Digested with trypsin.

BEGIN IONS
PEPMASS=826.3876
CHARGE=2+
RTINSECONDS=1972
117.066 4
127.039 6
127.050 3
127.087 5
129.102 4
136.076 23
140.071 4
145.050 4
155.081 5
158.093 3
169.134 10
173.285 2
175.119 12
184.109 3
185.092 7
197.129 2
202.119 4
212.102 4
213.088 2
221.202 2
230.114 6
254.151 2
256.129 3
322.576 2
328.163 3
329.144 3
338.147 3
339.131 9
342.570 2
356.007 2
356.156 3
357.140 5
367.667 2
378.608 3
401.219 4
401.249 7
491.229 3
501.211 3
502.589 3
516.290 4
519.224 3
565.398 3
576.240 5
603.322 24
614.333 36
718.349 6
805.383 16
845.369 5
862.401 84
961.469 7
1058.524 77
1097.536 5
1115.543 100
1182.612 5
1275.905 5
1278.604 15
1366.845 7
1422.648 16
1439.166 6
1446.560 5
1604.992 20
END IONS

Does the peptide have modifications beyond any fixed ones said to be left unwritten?
Nope.

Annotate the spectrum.
127.087	int GP-CO
136.076	imm. Y
155.081	int GP
158.093	y1-NH3
169.134	int PV-CO
175.119	y1
197.129	int PV
202.119	a2
212.102	b2-H2O
213.088	b2-NH3
230.114	b2
254.151	int GPV
356.156	b4-H2O
357.140	b4-NH3
516.290	y5
519.224	b5-H2O
576.240	b6-H2O
603.322	y6
718.349	y7
805.383	y8
845.369	y9-NH3
862.401	y9
961.469	y10
1058.524	y11
1097.536	y12-H2O
1115.543	y12
1278.604	y13

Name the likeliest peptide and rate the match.
QTGSYGPVGSDSGGNLR
Probability correct: 99%
Could also be: n/a

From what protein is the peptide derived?
Putative rab-2,4,14 (G4VQ12), residues 196 to 212.

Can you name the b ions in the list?
b2.

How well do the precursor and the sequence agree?
Calc. m/z 826.3872, error +0.5 ppm.

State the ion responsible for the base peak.
The signal at m/z 1115.543 is annotated y12: the last 12 residues (GPVGSDSGGNLR), charge 1+.